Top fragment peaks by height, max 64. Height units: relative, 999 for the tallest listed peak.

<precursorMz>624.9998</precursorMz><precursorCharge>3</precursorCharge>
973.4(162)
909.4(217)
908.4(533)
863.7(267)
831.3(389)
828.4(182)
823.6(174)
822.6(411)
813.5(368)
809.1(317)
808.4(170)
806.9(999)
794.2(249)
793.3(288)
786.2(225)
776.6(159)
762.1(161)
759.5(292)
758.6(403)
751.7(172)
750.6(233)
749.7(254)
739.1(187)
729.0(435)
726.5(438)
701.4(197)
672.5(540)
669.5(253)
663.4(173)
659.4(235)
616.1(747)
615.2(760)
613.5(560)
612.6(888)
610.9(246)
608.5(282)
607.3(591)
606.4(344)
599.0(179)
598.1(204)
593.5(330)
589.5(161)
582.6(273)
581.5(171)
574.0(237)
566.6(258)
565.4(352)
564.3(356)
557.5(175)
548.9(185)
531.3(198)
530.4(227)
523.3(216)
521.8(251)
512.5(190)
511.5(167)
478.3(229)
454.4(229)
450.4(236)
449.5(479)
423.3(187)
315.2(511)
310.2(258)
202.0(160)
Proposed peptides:
#1 VATTVADAVTMSGGPIVQR (confident, 99%)
PTMs: none
Monoisotopic mass: 1871.9775 Da
Precursor error: +0.0 ppm
Matched intensity: 15%
Backbone bonds with an ion: 6 of 18
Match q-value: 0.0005
Order not shown by the fragments: V1-V9, T10-M11, P15-V17, Q18-R19
Fragment matches:
454.4  b_5-H2O
523.3  y_10^2
612.6  y_5
669.5  y_6
701.4  y_14^2 or a_8
726.5  y_7
786.2  b_17^2
813.5  y_8
828.4  b_9

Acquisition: Source organism: Magallana gigas. Sample details: material: gill mitochondria; extract: phosphoprotein-enriched mitochondrial proteins. Enzyme: trypsin. Fragment masses are of low resolution, good to about 0.5 m/z.